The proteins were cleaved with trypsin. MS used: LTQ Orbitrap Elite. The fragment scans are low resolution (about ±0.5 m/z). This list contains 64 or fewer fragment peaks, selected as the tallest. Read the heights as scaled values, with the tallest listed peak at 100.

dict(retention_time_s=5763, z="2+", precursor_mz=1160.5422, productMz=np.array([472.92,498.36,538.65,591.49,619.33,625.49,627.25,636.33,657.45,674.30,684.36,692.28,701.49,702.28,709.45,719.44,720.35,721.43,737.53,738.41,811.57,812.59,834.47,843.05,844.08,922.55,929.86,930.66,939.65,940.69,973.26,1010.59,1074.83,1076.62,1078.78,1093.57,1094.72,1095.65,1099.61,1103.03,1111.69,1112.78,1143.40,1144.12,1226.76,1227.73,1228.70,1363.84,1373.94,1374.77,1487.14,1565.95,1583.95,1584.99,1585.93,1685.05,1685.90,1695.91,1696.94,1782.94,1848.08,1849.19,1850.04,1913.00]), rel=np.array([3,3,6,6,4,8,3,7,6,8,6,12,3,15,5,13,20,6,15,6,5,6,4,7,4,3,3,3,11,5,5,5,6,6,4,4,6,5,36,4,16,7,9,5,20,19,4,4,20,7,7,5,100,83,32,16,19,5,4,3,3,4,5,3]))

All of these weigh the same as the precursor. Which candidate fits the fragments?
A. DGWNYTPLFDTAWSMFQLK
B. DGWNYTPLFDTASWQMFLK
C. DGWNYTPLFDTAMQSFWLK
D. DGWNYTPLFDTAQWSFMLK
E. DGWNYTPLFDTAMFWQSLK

Final answer: D, DGWNYTPLFDTAQWSFMLK. b and y ions matched: 17 for A, 19 for B, 17 for C, 22 for D and 17 for E.

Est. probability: 99%
Marked peaks:
1583.95 y13
1584.99 y13 iso1
720.35 b6-NH3
1226.76 y10
1373.94 y11
1685.90 y14 iso1
1227.73 y10 iso1
1685.05 y14
1111.69 y9
737.53 b6
719.44 b6-H2O
939.65 y7
625.49 y5
636.33 b5
1374.77 y11 iso1
1112.78 y9 iso1
843.05 y14^2+
1074.83 y17^2+
1076.62 b9-H2O
721.43 b6-NH3 iso1
738.41 b6 iso1
811.57 y6
1565.95 y13-H2O
709.45 a6
940.69 y7 iso1
1695.91 b14
1010.59 y8
834.47 b7
1696.94 b14 iso1
1363.84 b12-H2O
1849.19 y15 iso1
619.33 b5-NH3
1913.00 b16-NH3
930.66 b8-NH3
1782.94 b15
1848.08 y15
922.55 y7-NH3